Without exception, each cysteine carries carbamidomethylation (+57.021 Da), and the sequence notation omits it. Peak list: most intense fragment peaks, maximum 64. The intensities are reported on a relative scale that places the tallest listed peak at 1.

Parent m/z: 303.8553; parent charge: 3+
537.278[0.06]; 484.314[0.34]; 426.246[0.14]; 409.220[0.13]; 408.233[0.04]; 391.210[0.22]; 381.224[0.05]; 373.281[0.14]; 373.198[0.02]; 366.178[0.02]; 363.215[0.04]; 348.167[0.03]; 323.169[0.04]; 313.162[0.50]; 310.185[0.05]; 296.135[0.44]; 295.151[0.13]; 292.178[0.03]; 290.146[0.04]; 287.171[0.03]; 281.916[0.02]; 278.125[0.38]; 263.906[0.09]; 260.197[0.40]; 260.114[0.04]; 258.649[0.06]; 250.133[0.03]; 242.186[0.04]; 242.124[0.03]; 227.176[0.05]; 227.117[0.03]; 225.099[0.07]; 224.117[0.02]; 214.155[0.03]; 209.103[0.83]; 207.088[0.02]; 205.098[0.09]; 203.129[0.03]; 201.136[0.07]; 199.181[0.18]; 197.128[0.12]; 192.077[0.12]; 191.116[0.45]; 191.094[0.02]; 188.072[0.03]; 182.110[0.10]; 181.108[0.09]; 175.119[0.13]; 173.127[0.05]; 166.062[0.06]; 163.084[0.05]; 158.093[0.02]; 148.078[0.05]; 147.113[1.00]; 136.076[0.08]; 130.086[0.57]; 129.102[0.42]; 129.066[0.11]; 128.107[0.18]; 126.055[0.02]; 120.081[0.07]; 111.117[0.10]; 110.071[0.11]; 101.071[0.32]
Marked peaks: 147.113 (y1), 209.103 (b2), 130.086 (y1-NH3), 296.135 (b3), 129.102 (y1-H2O), 260.197 (y2), 278.125 (b3-H2O), 484.314 (y4-NH3), 101.071 (imm(Q)), 391.210 (b4-H2O), 199.181 (int II-CO), 373.281 (y3), 409.220 (b4), 110.071 (imm(H)), 181.108 (a2), 225.099 (int HS), 537.278 (b5), 381.224 (a4), 227.176 (int II), 242.186 (y2-H2O), 207.088 (int HS-H2O), 191.094 (b2-H2O)
Matches: {"AHSIQIIK": "99%"}
Formula: C41H72N12O11; Error: -0.3 ppm; Intensity explained: 64%; Backbone bonds with an ion: 6 of 7; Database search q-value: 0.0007; Order taken from the database: A1-H2

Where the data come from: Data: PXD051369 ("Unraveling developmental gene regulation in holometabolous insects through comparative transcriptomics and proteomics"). The sample analysed here came from Bombyx mori. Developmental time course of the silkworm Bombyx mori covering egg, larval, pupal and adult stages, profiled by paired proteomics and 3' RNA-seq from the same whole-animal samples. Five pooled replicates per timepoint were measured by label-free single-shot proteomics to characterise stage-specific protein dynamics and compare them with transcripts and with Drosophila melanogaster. Experimental condition: material: whole animal; time: egg, freshly laid (white); stage: egg. The digesting enzyme was trypsin. Fragmentation: HCD; instrument: Orbitrap Exploris 480.